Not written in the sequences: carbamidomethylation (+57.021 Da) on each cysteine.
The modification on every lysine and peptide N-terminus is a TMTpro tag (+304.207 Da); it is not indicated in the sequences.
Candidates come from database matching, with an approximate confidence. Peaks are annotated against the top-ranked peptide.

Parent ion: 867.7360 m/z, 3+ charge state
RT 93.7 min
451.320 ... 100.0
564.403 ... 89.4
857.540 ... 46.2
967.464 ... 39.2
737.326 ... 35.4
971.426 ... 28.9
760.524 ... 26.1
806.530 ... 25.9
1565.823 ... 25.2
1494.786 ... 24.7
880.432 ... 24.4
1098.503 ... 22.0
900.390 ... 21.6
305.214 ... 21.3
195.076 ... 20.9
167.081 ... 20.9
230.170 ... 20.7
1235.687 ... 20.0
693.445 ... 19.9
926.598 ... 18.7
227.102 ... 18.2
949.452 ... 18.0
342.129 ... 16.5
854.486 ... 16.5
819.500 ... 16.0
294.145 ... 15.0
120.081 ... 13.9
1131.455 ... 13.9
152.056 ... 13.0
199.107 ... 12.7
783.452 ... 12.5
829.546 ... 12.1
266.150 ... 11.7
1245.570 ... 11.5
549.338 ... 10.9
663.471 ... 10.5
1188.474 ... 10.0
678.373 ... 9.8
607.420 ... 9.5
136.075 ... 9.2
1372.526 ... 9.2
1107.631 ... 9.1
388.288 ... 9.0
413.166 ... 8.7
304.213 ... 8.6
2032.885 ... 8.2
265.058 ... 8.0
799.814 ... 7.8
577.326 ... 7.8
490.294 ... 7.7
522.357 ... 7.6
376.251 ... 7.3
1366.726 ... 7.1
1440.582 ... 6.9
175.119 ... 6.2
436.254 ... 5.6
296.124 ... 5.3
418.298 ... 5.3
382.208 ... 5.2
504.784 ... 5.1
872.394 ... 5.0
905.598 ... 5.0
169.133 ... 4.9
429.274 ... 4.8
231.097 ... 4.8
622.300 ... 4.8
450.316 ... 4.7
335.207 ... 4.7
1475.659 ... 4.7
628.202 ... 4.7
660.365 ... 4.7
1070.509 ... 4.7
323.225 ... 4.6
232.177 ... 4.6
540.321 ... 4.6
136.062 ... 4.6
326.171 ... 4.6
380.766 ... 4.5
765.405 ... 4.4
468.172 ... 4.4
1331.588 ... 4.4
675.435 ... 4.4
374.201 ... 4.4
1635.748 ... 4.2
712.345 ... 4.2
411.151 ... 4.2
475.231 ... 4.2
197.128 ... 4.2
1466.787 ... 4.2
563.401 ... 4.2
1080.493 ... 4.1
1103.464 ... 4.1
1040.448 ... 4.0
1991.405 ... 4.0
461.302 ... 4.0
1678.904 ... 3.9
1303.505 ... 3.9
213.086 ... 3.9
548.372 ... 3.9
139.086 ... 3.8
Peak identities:
mz,ion
451.320,y1 +K
564.403,y2 +L
693.445,y3 +E
806.530,y4 +L
905.598,y5 +V
622.300,b3 +SDD
737.326,b4 +D
900.390,b5 +Y
971.426,b6 +A
1131.455,b7 +C
1188.474,b8 +G
1303.505,b9 +D
675.435,y3-H2O
1372.526,b10-H3PO4
872.394,a5
1103.464,a7
326.171,int PEV
136.075,immonium Y
305.214,intact tag
Interpretation: SDDDYACGDS(ph)PEVLELK
P(correct): 99%
Lower-ranked matches: none close
Modifications: phosphorylation on S10; Theoretical neutral mass: 2600.1850 Da; Intensity explained: 34%; Cleavages seen: 12 of 16; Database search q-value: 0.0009; From protein: Microtubule-associated tumor suppressor 1 homolog (Mtus1, Q5HZI1); Precursor neutral mass: 2600.186 Da

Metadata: Sampled organism(s): Mus musculus. Conditions of this sample: material: chondrocytes; extract: phosphopeptide enriched (Fe-NTA); fraction: 07. Protein cleavage by trypsin. Measured on Orbitrap Fusion Lumos.